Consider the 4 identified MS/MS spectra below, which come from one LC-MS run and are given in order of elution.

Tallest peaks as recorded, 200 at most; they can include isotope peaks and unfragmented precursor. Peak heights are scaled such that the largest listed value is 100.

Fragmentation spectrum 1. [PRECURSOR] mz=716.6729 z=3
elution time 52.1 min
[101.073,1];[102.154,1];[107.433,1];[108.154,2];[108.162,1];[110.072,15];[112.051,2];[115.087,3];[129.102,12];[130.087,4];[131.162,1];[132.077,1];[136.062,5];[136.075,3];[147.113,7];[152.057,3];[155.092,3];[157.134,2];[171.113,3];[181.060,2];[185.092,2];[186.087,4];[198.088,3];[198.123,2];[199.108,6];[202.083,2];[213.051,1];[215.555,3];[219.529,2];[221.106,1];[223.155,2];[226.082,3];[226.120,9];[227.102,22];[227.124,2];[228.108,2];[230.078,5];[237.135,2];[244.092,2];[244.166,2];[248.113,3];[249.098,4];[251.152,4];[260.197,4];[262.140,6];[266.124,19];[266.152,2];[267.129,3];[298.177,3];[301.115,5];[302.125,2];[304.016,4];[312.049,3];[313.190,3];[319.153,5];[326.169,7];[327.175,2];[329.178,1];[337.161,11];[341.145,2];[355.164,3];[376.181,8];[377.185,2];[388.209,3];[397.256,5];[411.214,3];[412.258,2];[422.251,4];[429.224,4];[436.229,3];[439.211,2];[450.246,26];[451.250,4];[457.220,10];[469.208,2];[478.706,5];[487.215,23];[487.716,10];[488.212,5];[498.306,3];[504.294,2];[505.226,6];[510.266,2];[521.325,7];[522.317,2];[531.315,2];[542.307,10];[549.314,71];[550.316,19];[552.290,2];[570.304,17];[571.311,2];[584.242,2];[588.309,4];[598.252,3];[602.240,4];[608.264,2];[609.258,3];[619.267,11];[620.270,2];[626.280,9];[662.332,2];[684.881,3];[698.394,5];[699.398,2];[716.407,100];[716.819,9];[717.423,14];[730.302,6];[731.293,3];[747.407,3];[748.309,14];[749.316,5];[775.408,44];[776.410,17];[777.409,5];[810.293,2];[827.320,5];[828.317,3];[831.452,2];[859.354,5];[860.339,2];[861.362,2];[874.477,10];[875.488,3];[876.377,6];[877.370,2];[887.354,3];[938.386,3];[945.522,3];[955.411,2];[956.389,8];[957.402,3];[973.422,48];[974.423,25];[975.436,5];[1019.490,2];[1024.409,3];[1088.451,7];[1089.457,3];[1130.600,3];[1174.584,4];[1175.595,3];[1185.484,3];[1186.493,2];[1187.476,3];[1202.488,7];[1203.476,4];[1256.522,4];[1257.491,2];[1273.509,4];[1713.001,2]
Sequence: HQAIVPEVANDPQENENDK picked at isotope +1
Conf.: confident, 99%
Peak assignments: y_1 at 147.113; y_2 at 262.140; y_3 at 376.181; y_4 at 505.226; y_5 at 619.267; y_6 at 748.309; y_7 at 876.377; y_8 at 973.422; y_8^2 at 487.215; y_9 at 1088.451; y_10 at 1202.488; b_2 at 266.124; b_3 at 337.161; b_4 at 450.246; b_5 at 549.314; b_7 at 775.408; b_7^2 at 388.209; b_8 at 874.477; b_9 at 945.522; b_11 at 1174.584; y_1-H2O at 129.102; y_1-NH3 at 130.087; y_5-NH3 at 602.240; y_6-H2O at 730.302; y_6-NH3 at 731.293; y_7-NH3 at 859.354; y_8-H2O at 955.411; y_8-NH3 at 956.389; y_8-NH3^2 at 478.706; b_2-H2O at 248.113; b_2-NH3 at 249.098; b_3-H2O at 319.153; b_5-H2O^2 at 266.152; b_8-NH3^2 at 429.224; a_4 at 422.251; internal VA at 171.113; internal AN at 186.087; internal PQ-CO at 198.123; internal PE-CO at 199.108; internal ND-CO at 202.083; internal EN-H2O at 226.082; internal PQ at 226.120; internal PE at 227.102; internal ND at 230.078; internal EN at 244.092; internal AND at 301.115; internal VPE at 326.169; internal DPQ at 341.145; internal PQE at 355.164; internal QAIV at 412.258; internal PEVAND at 626.280; immonium H at 110.072; internal PQ iso1 at 227.124; internal PE iso1 at 228.108; b_2 iso1 at 267.129; internal VPE iso1 at 327.175; y_3 iso1 at 377.185; b_4 iso1 at 451.250; y_8^2 iso1 at 487.716; b_5 iso1 at 550.316; y_5 iso1 at 620.270; y_6 iso1 at 749.316; b_7 iso1 at 776.410; b_7 iso2 at 777.409; b_8 iso1 at 875.488; y_8 iso1 at 974.423; y_9 iso1 at 1089.457; b_11 iso1 at 1175.595

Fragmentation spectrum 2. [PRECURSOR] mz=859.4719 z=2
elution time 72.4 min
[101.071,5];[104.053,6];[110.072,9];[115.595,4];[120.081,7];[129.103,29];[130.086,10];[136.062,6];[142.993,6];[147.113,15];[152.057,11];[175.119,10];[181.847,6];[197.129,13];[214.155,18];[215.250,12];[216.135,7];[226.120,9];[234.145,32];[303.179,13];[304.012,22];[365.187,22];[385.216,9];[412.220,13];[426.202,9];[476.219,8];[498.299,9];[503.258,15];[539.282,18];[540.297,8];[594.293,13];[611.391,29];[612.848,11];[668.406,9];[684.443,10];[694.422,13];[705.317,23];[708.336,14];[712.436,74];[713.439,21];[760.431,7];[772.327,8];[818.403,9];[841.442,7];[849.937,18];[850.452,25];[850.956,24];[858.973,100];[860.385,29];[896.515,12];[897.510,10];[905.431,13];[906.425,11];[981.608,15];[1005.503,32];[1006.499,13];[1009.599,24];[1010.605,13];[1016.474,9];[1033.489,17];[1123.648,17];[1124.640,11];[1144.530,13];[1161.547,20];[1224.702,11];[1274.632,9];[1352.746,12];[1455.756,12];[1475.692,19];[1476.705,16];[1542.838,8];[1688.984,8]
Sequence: RVEILTPSLNTQMSK picked at isotope +1
Conf.: confident, 99%
Peak assignments: y_1 at 147.113; y_2 at 234.145; y_3 at 365.187; y_5 at 594.293; y_6 at 708.336; y_9 at 1005.503; y_9^2 at 503.258; b_3 at 385.216; b_4 at 498.299; b_5 at 611.391; b_6 at 712.436; b_8 at 896.515; b_9 at 1009.599; b_10 at 1123.648; b_11 at 1224.702; b_11^2 at 612.848; b_12 at 1352.746; y_1-H2O at 129.103; y_1-NH3 at 130.086; y_2-H2O at 216.135; y_4-NH3 at 476.219; y_14-H2O at 1542.838; b_6-H2O at 694.422; a_6 at 684.443; a_9 at 981.608; precursor-NH3^2 at 850.452; precursor^2 at 858.973; internal PSLN at 412.220; immonium Q at 101.071; immonium M at 104.053; b_6 iso1 at 713.439; precursor-NH3^2 iso1 at 850.956; y_9 iso1 at 1006.499; b_9 iso1 at 1010.605

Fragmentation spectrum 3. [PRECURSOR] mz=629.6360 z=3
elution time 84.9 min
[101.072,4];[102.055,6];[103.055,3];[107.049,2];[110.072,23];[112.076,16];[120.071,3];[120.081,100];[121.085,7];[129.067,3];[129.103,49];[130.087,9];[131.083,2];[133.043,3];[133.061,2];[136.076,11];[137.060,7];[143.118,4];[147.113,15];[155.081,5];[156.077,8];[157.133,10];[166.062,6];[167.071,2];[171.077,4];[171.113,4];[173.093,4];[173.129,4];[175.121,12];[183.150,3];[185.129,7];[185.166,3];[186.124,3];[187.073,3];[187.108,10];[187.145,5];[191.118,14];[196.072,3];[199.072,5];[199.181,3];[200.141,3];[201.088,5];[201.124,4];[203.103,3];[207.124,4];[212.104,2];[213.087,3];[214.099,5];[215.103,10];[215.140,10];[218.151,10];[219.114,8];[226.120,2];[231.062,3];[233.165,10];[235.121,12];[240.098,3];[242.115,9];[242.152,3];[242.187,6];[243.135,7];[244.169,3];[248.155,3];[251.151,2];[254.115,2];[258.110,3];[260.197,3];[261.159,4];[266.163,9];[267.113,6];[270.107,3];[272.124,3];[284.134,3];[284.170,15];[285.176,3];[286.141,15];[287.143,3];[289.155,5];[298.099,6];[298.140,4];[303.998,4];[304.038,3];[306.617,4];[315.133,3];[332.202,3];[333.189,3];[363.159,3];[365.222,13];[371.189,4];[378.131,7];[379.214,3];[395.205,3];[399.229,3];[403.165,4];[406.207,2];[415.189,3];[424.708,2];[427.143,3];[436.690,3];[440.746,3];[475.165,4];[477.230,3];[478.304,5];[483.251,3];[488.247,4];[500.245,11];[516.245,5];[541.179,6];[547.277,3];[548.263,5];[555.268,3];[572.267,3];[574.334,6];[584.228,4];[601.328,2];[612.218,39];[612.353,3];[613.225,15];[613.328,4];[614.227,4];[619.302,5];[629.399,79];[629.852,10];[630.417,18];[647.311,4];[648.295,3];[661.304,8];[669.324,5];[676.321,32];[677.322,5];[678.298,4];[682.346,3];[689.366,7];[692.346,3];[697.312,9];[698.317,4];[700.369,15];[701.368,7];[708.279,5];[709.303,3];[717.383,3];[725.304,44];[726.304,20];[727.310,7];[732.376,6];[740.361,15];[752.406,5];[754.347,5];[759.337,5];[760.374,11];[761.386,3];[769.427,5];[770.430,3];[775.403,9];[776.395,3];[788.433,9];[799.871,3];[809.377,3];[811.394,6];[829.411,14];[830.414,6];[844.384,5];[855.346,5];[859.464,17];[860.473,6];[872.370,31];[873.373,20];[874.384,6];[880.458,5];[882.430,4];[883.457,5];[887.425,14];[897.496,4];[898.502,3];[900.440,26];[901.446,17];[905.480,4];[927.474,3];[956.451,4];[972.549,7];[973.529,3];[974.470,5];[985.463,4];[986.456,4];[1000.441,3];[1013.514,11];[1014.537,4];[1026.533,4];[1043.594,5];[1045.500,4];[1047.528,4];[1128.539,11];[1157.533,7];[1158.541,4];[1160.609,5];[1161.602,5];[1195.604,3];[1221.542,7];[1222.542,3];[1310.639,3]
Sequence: HC[Carbamidomethyl]ENALFLAESLSEHK picked at isotope +2
Conf.: confident, 99%
Peak assignments: y_1 at 147.113; y_2 at 284.170; y_4 at 500.245; y_5 at 613.328; y_6 at 700.369; y_7 at 829.411; y_8 at 900.440; y_9 at 1013.514; y_10 at 1160.609; b_2 at 298.099; b_3 at 427.143; b_4 at 541.179; b_5 at 612.218; b_5^2 at 306.617; b_6 at 725.304; b_6^2 at 363.159; b_7 at 872.370; b_7^2 at 436.690; b_8 at 985.463; y_1-H2O at 129.103; y_1-NH3 at 130.087; y_2-H2O at 266.163; y_3-H2O at 395.205; y_4-NH3^2 at 242.115; y_6-H2O at 682.346; y_7-H2O at 811.394; y_7-H2O^2 at 406.207; y_8-H2O at 882.430; b_6-NH3 at 708.279; b_7-NH3 at 855.346; a_2 at 270.107; a_5 at 584.228; a_6 at 697.312; internal AL-CO at 157.133; internal AE-CO at 173.093; internal SL-CO at 173.129; internal AL at 185.129; internal AE at 201.088; internal SL at 201.124; internal LF-CO at 233.165; internal LF at 261.159; immonium E at 102.055; immonium H at 110.072; immonium F at 120.081; immonium C(cam) at 133.043; immonium F iso1 at 121.085; y_2 iso1 at 285.176; b_5 iso1 at 613.225; b_5 iso2 at 614.227; a_6 iso1 at 698.317; y_6 iso1 at 701.368; b_6 iso1 at 726.304; b_6 iso2 at 727.310; y_7 iso1 at 830.414; b_7 iso1 at 873.373; b_7 iso2 at 874.384; y_8 iso1 at 901.446

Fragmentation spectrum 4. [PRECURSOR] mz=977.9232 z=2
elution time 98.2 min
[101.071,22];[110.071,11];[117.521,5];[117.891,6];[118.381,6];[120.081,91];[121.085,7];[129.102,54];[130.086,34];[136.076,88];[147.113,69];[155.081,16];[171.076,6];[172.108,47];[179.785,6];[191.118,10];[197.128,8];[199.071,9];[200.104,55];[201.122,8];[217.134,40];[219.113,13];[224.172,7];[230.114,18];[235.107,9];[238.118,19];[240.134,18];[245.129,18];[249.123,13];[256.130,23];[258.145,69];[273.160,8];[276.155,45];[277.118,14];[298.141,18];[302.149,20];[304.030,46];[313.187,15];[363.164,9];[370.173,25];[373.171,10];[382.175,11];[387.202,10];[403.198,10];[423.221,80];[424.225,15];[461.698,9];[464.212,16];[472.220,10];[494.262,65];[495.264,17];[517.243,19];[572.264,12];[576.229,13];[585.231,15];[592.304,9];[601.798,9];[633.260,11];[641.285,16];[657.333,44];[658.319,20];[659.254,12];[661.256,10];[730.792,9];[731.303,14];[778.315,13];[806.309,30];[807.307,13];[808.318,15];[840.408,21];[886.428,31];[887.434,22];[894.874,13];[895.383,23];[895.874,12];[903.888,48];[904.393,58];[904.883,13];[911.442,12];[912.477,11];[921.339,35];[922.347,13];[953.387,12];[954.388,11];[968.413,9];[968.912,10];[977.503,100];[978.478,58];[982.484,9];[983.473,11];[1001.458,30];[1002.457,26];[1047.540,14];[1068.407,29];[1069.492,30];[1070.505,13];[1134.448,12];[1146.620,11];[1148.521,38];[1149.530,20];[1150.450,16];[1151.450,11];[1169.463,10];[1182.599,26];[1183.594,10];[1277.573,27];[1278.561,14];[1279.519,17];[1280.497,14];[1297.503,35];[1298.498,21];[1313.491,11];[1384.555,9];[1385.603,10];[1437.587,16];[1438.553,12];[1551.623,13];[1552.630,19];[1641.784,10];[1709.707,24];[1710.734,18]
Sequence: FPGTNC[Carbamidomethyl]EFDTQYAFEK picked at isotope +1
Conf.: confident, 99%
Peak assignments: y_1 at 147.113; y_2 at 276.155; y_3 at 423.221; y_4 at 494.262; y_5 at 657.333; y_7 at 886.428; y_8 at 1001.458; y_9 at 1148.521; y_10 at 1277.573; y_11 at 1437.587; y_12 at 1551.623; y_14 at 1709.707; y_15^2 at 903.888; b_2 at 245.129; b_3 at 302.149; b_4 at 403.198; b_5 at 517.243; b_7 at 806.309; b_8 at 953.387; b_9 at 1068.407; b_10 at 1169.463; b_11 at 1297.503; y_1-H2O at 129.102; y_1-NH3 at 130.086; y_2-H2O at 258.145; y_15-H2O^2 at 894.874; y_15-NH3^2 at 895.383; b_6-H2O at 659.254; b_11-H2O at 1279.519; b_11-NH3 at 1280.497; a_2 at 217.134; a_7 at 778.315; precursor-H2O^2 at 968.413; internal PG at 155.081; internal AF-CO at 191.118; internal AF at 219.113; internal TQ at 230.114; internal YA at 235.107; internal PGT-H2O at 238.118; internal EF-CO at 249.123; internal PGT at 256.130; internal EF at 277.118; internal QYA at 363.164; internal PGTN at 370.173; internal YAF at 382.175; internal TQYA at 464.212; immonium Q at 101.071; immonium F at 120.081; immonium Y at 136.076; immonium F iso1 at 121.085; y_3 iso1 at 424.225; y_4 iso1 at 495.264; b_7 iso1 at 807.307; y_7 iso1 at 887.434; y_15^2 iso1 at 904.393; b_8 iso1 at 954.388; precursor-H2O^2 iso1 at 968.912; y_8 iso1 at 1002.457; y_9 iso1 at 1149.530; b_11 iso1 at 1298.498; y_12 iso1 at 1552.630

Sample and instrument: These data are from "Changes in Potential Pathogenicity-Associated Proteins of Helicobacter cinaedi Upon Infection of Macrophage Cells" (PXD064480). The sample comes from Helicobacter cinaedi CCUG 18818 = ATCC BAA-847. Sample conditions: strain: ATCC BAA-847. Peptides were produced with trypsin as the protease. Instrument | Q Exactive HF.